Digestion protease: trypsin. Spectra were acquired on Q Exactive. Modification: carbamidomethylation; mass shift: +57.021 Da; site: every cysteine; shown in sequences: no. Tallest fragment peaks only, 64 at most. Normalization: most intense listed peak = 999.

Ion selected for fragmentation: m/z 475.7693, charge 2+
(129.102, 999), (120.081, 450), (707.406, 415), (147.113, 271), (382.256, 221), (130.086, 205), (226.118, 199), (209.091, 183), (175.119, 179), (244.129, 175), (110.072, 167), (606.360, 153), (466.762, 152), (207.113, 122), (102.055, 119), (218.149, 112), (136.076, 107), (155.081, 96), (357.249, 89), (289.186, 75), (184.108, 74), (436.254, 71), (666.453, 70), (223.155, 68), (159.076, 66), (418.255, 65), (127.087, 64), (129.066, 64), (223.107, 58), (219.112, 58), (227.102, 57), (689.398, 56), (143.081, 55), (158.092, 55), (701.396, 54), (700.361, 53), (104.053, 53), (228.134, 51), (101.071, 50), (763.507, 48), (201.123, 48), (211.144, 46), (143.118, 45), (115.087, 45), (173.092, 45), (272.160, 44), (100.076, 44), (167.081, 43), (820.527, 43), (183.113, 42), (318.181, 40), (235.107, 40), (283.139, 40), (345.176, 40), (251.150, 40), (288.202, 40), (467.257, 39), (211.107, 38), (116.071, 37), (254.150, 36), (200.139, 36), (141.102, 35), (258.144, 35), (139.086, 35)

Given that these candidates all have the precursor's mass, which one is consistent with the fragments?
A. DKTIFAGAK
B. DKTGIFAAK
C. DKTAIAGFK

The answer is B.

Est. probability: 0.99
Annotation: {"y1 +K": 147.113, "y2 +A": 218.149, "y3 +A": 289.186, "y4 +F": 436.254, "y6 +GI": 606.360, "y7 +T": 707.406, "y8++ +K": 418.255, "b2 +DK": 244.129, "b3 +T": 345.176, "b5++ +GI": 258.144, "y1-H2O": 129.102, "y1-NH3": 130.086, "y2-H2O": 200.139, "y2-NH3": 201.123, "y3-NH3": 272.160, "y7-H2O": 689.398, "b2-H2O": 226.118, "b2-NH3": 227.102, "parent-H2O++": 466.762, "parent-NH3++": 467.257, "internal-AA-CO": 115.087, "internal-AA": 143.081, "internal-TG": 159.076, "internal-FA": 219.112, "internal-GIF": 318.181, "imm. F": 120.081}